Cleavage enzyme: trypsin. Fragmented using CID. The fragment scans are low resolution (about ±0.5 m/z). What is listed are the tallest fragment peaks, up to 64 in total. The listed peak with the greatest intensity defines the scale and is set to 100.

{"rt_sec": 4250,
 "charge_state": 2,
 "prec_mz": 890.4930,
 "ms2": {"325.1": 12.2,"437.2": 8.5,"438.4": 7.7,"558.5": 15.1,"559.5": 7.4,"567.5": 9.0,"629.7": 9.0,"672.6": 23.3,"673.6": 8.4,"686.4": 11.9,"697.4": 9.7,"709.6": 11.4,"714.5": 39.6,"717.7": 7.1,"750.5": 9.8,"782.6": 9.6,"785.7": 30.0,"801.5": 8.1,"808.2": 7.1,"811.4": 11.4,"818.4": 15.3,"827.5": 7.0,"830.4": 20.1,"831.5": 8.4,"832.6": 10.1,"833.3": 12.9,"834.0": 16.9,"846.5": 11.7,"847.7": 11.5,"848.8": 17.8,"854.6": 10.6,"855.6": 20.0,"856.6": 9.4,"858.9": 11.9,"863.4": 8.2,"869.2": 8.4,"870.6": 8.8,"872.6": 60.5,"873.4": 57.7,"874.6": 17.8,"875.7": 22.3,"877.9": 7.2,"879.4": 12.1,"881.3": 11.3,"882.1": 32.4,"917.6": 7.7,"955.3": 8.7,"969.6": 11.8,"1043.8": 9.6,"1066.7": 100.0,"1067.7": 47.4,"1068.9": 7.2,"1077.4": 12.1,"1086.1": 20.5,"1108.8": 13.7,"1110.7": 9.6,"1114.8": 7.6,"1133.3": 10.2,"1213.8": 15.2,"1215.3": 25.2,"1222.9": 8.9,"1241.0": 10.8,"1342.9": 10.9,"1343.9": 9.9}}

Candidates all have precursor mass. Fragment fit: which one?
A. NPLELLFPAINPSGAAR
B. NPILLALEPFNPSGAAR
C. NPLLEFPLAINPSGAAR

Candidate C.

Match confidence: 99%
Ions assigned:
438.4 b4
558.5 y6
559.5 y6 isotope
567.5 b5
697.4 b6-NH3
714.5 b6
785.7 y8
811.4 b7
856.6 y9
969.6 y10
1066.7 y11
1067.7 y11 isotope
1108.8 b10
1213.8 y12
1222.9 b11
1342.9 y13
1343.9 y13 isotope